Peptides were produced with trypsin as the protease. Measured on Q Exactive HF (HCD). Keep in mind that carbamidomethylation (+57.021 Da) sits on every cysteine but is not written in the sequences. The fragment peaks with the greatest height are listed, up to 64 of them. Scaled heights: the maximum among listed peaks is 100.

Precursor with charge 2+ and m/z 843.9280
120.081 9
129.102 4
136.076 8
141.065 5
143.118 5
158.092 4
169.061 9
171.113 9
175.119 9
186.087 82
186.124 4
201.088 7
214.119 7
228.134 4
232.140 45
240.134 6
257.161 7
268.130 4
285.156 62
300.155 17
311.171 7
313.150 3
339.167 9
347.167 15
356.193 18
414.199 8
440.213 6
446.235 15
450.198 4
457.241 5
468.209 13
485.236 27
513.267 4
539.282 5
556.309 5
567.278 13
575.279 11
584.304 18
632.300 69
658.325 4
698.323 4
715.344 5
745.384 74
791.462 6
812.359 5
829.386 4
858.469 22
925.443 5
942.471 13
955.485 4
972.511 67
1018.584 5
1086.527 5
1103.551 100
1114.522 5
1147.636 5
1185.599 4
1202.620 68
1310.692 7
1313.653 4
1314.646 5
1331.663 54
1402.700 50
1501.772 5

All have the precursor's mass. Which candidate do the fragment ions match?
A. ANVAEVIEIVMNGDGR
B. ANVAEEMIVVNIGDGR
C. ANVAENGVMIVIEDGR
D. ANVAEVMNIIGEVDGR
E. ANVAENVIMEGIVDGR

Chosen: D (ANVAEVMNIIGEVDGR). Matched b and y fragment ions: 13 for A, 11 for B, 11 for C, 22 for D and 14 for E.

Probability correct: 0.99
Ion assignments:
  143.118 int. VA-CO
  158.092 a2
  169.061 b2-NH3
  171.113 int. VA
  175.119 y1
  186.087 b2
  186.124 int. NV-CO
  201.088 int. AE
  214.119 int. NV
  228.134 int. NI
  232.140 y2
  257.161 a3
  268.130 b3-NH3
  285.156 b3
  300.155 int. VAE
  339.167 b4-NH3
  347.167 y3
  356.193 b4
  414.199 int. NVAE
  446.235 y4
  457.241 a5
  468.209 b5-NH3
  485.236 b5
  556.309 a6
  567.278 b6-NH3
  575.279 y5
  584.304 b6
  632.300 y6
  698.323 b7-NH3
  715.344 b7
  745.384 y7
  812.359 b8-NH3
  829.386 b8
  858.469 y8
  925.443 b9-NH3
  942.471 b9
  955.485 y9-NH3
  972.511 y9
  1086.527 y10-NH3
  1103.551 y10
  1185.599 y11-NH3
  1202.620 y11
  1313.653 y12-H2O
  1314.646 y12-NH3
  1331.663 y12
  1402.700 y13
  1501.772 y14